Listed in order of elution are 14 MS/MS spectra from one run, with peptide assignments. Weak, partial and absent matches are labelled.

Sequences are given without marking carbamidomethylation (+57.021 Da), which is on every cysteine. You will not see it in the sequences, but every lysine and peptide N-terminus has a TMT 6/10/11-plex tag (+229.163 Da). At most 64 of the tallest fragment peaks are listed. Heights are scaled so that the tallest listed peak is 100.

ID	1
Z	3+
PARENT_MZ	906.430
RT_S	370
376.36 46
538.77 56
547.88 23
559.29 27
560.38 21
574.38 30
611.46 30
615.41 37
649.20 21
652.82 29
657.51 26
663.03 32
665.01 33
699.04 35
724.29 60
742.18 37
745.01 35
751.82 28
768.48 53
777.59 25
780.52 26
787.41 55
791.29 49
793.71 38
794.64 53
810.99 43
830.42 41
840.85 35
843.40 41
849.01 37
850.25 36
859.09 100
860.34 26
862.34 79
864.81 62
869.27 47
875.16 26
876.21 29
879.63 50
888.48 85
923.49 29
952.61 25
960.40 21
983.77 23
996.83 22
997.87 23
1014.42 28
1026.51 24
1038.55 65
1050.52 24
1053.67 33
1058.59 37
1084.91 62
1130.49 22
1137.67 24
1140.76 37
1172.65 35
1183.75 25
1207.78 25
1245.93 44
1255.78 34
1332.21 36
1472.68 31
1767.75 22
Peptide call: not identified
Measured neutral mass: 2716.268 Da

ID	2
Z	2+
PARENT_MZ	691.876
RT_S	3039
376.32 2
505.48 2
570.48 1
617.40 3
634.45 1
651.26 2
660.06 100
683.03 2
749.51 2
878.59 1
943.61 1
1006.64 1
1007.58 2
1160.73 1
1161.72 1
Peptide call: M(+15.99)QEMLEK - 55% or M(+15.99)QEEMIK - 30%
Different peptides fit this precursor.
Measured neutral mass: 1381.737 Da
Ions assigned under the best match: 617.40 = b3-NH3, 376.32 = y1, 749.51 = y4, 1007.58 = b6, 634.45 = b3

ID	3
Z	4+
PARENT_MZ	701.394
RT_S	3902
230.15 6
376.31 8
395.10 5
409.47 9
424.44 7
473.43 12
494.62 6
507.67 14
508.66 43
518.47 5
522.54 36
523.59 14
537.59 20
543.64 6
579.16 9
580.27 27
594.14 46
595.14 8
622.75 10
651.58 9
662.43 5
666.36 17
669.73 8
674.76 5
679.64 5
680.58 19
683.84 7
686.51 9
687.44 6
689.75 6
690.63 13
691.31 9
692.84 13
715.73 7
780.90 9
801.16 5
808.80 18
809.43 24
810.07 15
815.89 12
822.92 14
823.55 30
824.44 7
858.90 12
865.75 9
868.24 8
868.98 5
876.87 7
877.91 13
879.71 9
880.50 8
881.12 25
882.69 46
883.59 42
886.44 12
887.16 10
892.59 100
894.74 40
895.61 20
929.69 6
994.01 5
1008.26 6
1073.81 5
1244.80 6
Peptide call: none found
Measured neutral mass: 2801.547 Da

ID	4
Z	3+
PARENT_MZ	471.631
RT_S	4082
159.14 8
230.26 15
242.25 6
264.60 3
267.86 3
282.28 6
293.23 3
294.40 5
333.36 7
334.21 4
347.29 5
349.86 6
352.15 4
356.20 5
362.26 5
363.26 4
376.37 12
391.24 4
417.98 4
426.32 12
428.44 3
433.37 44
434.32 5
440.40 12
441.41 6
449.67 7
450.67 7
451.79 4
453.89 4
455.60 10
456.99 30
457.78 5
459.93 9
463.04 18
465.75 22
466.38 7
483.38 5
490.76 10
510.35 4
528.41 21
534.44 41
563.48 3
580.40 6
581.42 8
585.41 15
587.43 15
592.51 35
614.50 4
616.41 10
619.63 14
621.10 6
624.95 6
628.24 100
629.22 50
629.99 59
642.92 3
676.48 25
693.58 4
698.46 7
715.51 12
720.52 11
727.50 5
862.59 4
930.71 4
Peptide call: unknown
Measured neutral mass: 1411.871 Da

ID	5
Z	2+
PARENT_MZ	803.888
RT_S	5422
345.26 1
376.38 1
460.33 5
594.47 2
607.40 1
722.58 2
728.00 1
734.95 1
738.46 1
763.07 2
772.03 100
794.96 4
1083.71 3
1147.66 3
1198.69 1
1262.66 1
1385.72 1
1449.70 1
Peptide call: DDFMM(+15.99)GASMK - 85%
Mods: oxidation on M5 | Share of listed intensity explained: 16% | Source protein: RRP15-like protein (RRP15, Q9Y3B9) | Protein positions: 251-260 | Measured neutral mass: 1605.761 Da | Order not fixed by the main ion series: G6-A7, S8-M9
Ions assigned: 460.33 = b2, 794.96 = precursor-H2O 2+, 1147.66 = y8, 722.58 = y5, 594.47 = y3, 607.40 = b3, 376.38 = y1, 345.26 = b1, 738.46 = b4, 1262.66 = y9

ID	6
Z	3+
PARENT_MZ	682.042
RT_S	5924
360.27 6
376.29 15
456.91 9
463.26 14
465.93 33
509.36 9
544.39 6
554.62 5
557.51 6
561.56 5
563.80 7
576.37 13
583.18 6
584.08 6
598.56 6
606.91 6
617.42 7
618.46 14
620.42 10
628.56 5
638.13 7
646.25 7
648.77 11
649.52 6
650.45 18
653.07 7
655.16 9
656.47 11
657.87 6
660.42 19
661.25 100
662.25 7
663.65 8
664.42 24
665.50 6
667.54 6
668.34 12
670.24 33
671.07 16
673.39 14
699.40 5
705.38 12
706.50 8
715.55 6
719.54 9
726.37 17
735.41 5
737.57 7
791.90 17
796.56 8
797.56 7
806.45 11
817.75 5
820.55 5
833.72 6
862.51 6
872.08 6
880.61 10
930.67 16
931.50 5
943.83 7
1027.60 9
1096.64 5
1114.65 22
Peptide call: IAQDPSSVSPGGTGGQK - 90%
Mods: only the fixed ones | Share of listed intensity explained: 22% | Source protein: Autophagy-related protein 9B (ATG9B, Q674R7) | Protein positions: 803-819 | Measured neutral mass: 2043.104 Da | Order not fixed by the main ion series: I1-V8, P10-G12, G15-Q16
Ions assigned: 465.93 = y8 2+, 1114.65 = b9, 930.67 = y8, 376.29 = y1, 618.46 = y4, 509.36 = y9 2+, 719.54 = y5, 456.91 = y8-H2O 2+, 1027.60 = b8, 360.27 = y5 2+, 544.39 = y3-NH3, 561.56 = y3, 931.50 = y8 isotope, 1096.64 = b9-H2O

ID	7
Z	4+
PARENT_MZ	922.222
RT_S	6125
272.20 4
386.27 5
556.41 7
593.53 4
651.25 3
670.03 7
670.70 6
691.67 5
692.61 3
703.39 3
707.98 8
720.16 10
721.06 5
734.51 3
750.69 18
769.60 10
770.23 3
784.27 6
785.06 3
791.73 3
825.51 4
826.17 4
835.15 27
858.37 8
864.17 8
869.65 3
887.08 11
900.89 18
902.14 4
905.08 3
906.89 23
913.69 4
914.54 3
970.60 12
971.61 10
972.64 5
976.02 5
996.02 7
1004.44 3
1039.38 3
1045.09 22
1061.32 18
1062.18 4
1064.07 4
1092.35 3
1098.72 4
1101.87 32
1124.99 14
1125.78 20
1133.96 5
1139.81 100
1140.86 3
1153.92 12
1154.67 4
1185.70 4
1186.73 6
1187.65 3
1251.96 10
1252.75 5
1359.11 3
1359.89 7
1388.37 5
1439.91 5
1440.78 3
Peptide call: GMQGPPHPHGIQGGPGSQGIQGPVSQGPLM(+15.99)GLNPR - 90%
Mods: oxidation on M30 | Share of listed intensity explained: 17% | Source protein: pre-mRNA 3' end processing protein WDR33 (WDR33, Q9C0J8) | Protein positions: 748-782 | Measured neutral mass: 3684.859 Da | Order not fixed by the main ion series: G1-Q21, G22-V24, P28-L29, G31-L32, P34-R35
Ions assigned: 1101.87 = y23-H2O 2+, 1124.99 = b21 2+, 970.60 = y9, 720.16 = y14 2+, 556.41 = y5, 386.27 = y3, 1185.70 = y11, 1098.72 = y10, 913.69 = y8, 272.20 = y2, 703.39 = y6

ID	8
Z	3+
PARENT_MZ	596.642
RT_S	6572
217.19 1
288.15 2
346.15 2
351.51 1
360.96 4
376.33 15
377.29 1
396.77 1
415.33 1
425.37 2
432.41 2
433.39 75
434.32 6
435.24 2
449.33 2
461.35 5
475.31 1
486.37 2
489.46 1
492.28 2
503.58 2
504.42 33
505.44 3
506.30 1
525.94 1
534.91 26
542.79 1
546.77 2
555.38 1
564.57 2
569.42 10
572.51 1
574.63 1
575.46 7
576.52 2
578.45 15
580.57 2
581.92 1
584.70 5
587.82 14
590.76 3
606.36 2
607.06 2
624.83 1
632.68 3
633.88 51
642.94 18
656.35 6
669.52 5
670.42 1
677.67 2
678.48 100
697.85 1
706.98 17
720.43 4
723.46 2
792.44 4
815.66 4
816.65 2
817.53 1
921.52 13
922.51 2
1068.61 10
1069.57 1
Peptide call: MTGCLEFSEAGK - 99%
Mods: only the fixed ones | Share of listed intensity explained: 81% | Source protein: Cell division cycle-associated protein 2 (CDCA2, Q69YH5) | Protein positions: 161-172 | Measured neutral mass: 1786.904 Da | Order not fixed by the main ion series: M1-L5
Ions assigned: 678.48 = b10 2+, 433.39 = y2, 633.88 = b9-H2O 2+, 504.42 = y3, 534.91 = b7 2+, 642.94 = b9 2+, 706.98 = b11 2+, 376.33 = y1, 578.45 = b8 2+, 921.52 = b6, 569.42 = b8-H2O 2+, 1068.61 = b7, 461.35 = b6 2+, 669.52 = b10-H2O 2+, 792.44 = b5, 360.96 = y5 2+, 720.43 = y5, 590.76 = precursor-H2O 3+, 505.44 = y3 isotope, 425.37 = y6-H2O 2+, 922.51 = b6 isotope, 377.29 = y1 isotope, 1069.57 = b7 isotope

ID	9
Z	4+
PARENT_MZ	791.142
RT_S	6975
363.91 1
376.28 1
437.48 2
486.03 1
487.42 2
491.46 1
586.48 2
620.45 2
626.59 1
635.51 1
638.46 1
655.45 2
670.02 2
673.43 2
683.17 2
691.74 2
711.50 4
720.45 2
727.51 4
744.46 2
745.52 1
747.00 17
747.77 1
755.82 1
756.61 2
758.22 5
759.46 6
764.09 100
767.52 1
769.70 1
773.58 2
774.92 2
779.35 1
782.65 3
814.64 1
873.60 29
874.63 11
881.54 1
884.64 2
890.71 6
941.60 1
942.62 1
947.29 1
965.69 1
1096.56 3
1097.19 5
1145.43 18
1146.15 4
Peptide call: VSAVSAEPPTTLPGTHPGLSETTNPM(+15.99)GHM - 65% or VSAVSAEPPTTLPGTHPGLSETTNPMGHM(+15.99) - 25%
Same sequence; the site is what is uncertain.
Source protein: Transcription factor 12 (TCF12, Q99081) | Protein positions: 654-682 | Measured neutral mass: 3160.539 Da
Ions assigned under the best match: 764.09 = y22 3+, 873.60 = b7, 1145.43 = y22 2+, 874.63 = b7 isotope, 890.71 = y17 2+, 1096.56 = y21 2+, 744.46 = b6, 586.48 = b4, 745.52 = b6 isotope

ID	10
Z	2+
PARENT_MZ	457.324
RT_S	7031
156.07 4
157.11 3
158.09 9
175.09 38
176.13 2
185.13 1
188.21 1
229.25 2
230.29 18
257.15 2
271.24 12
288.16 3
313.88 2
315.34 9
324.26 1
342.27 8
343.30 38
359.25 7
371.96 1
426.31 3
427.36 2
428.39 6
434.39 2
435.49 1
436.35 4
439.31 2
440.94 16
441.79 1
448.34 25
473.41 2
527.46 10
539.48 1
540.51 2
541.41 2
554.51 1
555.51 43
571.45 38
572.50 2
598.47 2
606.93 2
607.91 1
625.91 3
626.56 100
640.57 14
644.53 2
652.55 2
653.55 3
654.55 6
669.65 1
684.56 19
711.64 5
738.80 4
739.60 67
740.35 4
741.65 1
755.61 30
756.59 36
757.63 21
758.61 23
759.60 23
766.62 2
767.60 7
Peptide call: no peptide assigned
Measured neutral mass: 912.633 Da

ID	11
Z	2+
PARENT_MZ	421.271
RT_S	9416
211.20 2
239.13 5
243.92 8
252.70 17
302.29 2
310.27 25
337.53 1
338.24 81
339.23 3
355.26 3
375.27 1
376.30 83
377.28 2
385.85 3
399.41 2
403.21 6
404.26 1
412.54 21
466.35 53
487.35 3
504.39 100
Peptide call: unknown
Measured neutral mass: 840.527 Da

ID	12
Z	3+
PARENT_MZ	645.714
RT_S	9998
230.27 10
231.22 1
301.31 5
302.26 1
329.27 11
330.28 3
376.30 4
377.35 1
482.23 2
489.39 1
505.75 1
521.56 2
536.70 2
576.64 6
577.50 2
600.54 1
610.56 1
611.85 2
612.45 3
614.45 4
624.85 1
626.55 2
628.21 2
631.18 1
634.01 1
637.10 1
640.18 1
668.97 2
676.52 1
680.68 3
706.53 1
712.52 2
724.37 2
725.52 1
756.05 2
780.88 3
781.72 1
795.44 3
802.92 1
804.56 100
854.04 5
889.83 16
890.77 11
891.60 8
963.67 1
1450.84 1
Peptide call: unidentified
Measured neutral mass: 1934.120 Da

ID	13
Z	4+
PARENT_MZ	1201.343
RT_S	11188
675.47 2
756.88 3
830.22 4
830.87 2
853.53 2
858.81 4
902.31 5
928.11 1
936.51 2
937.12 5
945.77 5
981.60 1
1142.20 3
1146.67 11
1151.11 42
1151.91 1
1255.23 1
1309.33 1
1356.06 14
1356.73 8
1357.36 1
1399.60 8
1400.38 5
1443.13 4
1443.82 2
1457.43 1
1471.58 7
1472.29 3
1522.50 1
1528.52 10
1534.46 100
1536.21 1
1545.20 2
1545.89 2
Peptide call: unknown
Measured neutral mass: 4801.343 Da

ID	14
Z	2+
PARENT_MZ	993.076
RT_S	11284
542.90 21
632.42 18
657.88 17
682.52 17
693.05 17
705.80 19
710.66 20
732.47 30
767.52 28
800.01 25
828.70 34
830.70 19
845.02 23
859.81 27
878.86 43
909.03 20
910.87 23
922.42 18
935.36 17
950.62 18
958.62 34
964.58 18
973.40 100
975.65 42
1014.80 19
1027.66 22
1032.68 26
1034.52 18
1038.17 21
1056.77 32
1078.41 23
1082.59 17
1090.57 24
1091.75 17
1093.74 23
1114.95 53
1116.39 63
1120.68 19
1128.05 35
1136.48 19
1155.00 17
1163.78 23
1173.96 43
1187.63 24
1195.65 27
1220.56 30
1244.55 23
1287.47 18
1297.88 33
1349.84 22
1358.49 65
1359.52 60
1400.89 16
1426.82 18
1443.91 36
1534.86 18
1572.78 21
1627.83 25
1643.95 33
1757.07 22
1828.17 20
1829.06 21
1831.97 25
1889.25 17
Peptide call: none found
Measured neutral mass: 1984.137 Da

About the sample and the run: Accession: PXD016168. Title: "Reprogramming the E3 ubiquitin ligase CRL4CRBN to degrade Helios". The origin of the sample is Homo sapiens. Sample conditions: run type: fraction series; strain: Jurkat; material: cells; health: T-cell acute lymphoblastic leukemia cell line; time: 4 hours; tmt channels: vehicle (DMSO) x3, ALV1 1 µM, ALV2 1 µM; fraction: 20. Enzyme: trypsin. Mass spectrometer Orbitrap Fusion Lumos, fragmentation CID. Fragment m/z values are accurate only to about 0.5.